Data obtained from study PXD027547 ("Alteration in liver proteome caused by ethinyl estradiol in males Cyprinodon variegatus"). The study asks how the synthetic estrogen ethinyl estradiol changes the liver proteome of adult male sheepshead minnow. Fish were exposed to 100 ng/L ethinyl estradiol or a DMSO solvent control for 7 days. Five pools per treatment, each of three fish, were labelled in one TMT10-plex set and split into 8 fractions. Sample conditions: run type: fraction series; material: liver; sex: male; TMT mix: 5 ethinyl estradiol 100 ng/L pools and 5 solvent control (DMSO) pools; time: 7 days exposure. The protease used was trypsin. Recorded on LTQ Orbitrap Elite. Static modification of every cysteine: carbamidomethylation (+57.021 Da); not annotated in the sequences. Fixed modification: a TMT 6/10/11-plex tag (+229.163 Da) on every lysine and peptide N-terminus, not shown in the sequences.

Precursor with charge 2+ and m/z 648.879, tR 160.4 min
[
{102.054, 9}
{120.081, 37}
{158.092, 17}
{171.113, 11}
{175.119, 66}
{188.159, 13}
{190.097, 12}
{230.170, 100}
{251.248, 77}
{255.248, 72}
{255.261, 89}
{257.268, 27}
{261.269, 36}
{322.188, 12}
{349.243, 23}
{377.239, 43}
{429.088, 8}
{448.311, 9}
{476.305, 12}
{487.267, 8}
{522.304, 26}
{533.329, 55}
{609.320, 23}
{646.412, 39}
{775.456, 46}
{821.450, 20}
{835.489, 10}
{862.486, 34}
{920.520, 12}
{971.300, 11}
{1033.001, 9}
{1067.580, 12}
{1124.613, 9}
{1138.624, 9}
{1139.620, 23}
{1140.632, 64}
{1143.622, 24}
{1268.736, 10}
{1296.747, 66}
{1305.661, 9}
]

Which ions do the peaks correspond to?
whole tag 230.17, p 1296.75, y1 175.12, b3 533.33, b5 775.46, b1 377.24, b4 646.41, imm(F) 120.08, b6 862.49, y4 522.30, a1 349.24, y7 821.45, y1-NH3 158.09, y8 920.52, b2 476.31, y2 322.19, imm(E) 102.05, a2 448.31

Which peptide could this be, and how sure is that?
FVGLESIFR
Confidence in the match: 0.99
Competing matches: none found